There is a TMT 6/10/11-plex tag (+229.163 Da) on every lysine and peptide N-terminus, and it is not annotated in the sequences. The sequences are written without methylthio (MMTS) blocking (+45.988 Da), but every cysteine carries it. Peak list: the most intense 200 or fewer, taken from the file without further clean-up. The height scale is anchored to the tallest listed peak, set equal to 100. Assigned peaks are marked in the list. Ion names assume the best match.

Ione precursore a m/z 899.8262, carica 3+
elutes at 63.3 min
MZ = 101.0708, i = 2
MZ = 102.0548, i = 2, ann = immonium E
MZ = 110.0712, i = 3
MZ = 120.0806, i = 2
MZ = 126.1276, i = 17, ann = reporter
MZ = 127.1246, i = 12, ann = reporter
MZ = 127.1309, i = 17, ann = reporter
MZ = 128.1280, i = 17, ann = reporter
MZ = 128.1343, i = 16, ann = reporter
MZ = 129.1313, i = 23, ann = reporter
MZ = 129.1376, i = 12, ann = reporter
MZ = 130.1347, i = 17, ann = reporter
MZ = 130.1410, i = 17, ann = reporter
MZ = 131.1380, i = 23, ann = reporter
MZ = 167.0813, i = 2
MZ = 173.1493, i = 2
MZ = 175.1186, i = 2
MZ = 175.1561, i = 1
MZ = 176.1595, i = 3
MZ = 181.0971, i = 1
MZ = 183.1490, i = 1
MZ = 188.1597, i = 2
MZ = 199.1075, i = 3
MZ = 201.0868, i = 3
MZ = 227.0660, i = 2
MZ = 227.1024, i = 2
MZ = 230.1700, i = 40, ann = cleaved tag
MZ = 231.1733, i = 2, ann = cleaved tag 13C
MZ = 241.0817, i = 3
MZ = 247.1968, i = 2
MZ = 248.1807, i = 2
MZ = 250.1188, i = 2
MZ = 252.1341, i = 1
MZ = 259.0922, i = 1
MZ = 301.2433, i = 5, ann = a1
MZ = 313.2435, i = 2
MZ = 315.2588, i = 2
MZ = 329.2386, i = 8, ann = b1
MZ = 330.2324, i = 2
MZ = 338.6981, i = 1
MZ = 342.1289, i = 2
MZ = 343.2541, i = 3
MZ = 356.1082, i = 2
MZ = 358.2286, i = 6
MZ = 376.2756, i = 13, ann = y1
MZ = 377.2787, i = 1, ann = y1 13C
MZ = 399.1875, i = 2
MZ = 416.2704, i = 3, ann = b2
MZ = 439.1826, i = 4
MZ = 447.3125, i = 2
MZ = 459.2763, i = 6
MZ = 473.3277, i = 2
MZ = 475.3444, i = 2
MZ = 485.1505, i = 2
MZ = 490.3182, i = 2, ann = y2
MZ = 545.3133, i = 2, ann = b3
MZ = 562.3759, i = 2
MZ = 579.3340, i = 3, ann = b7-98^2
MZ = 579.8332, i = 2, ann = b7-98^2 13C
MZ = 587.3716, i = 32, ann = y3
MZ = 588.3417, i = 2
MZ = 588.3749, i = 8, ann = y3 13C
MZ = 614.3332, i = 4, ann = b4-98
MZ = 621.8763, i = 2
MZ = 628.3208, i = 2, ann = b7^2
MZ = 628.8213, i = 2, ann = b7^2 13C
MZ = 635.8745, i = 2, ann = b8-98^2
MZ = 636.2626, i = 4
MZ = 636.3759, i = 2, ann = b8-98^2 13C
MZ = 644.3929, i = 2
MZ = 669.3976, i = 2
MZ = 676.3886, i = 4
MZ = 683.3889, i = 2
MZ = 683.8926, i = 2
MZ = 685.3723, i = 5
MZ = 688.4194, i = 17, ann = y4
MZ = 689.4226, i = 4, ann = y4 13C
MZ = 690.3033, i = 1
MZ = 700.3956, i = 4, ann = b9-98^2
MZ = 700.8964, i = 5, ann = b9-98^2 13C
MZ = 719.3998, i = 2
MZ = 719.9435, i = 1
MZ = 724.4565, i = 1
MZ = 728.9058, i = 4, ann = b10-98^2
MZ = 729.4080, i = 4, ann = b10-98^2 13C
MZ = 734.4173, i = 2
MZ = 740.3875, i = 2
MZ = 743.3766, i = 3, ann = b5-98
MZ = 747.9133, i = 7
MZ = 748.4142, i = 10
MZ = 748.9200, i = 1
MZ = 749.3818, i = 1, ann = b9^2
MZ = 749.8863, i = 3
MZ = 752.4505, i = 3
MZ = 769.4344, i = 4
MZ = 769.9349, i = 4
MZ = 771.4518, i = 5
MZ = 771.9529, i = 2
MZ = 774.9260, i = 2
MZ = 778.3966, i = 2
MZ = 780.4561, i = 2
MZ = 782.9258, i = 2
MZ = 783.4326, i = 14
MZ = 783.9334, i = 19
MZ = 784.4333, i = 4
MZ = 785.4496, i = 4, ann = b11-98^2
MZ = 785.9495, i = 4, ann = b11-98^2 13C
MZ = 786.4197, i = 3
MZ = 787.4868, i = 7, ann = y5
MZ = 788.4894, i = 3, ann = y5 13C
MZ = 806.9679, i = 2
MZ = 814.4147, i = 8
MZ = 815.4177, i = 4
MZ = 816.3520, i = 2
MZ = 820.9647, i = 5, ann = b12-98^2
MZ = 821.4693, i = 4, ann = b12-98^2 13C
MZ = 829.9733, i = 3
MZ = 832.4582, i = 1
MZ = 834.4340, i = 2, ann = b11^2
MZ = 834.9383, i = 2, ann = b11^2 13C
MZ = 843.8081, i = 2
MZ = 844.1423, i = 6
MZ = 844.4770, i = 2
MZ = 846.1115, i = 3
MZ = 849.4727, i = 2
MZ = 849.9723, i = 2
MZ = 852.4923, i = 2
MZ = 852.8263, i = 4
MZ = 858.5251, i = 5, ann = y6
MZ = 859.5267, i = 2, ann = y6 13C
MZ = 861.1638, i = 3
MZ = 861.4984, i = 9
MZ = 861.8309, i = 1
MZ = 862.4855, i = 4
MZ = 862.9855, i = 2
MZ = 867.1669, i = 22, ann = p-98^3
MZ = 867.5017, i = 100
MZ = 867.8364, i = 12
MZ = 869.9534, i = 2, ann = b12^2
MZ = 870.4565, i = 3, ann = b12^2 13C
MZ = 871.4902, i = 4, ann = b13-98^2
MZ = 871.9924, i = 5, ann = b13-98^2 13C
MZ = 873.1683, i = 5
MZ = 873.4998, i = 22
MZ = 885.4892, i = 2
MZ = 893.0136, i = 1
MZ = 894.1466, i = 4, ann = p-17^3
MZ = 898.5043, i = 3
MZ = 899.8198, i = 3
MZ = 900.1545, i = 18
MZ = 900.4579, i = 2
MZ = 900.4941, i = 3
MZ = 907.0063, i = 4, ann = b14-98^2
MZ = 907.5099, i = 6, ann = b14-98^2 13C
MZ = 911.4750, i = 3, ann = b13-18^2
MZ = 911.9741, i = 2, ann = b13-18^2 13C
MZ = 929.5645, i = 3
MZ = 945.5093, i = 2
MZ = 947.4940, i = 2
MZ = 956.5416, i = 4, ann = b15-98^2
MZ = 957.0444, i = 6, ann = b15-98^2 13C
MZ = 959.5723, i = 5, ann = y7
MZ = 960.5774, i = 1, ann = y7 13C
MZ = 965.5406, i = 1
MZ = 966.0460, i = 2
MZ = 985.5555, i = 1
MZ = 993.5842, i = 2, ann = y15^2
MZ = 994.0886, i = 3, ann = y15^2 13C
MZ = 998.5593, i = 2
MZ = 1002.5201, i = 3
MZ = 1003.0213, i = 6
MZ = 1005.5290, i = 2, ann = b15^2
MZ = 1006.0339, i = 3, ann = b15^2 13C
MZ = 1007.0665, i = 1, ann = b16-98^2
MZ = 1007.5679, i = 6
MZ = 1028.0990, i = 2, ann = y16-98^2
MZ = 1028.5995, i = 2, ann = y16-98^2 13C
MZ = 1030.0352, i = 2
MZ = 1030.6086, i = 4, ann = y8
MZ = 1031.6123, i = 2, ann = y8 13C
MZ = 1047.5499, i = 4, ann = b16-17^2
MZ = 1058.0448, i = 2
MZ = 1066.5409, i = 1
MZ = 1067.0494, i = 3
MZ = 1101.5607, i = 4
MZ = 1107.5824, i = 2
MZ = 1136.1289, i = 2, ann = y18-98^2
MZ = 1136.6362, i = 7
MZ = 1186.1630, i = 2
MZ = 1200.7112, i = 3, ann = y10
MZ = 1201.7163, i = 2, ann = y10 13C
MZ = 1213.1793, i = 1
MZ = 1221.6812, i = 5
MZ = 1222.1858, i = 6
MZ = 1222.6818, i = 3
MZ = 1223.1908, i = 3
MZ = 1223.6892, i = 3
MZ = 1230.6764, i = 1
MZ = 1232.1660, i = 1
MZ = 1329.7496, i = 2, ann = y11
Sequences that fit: {"VSES[Phospho]EGKLEGLATAVTPNK": "strong"}
Modifications: phosphorylation on S4 | Molecular formula: C106[13C]12H201N25[15N]3O40P | Calculated monoisotopic mass: 2696.4606 Da | Error: -1.4 ppm | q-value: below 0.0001 | Source protein: Oxysterol-binding protein-related protein 11 (Osbpl11, Q8CI95) | Position in protein: 12-30 | Organism: Mus musculus | Residues the ladder does not order: E5-K7, G10-L11

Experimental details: Sample species: Mus musculus. Digestion enzyme: trypsin. Instrument = Orbitrap Fusion Lumos.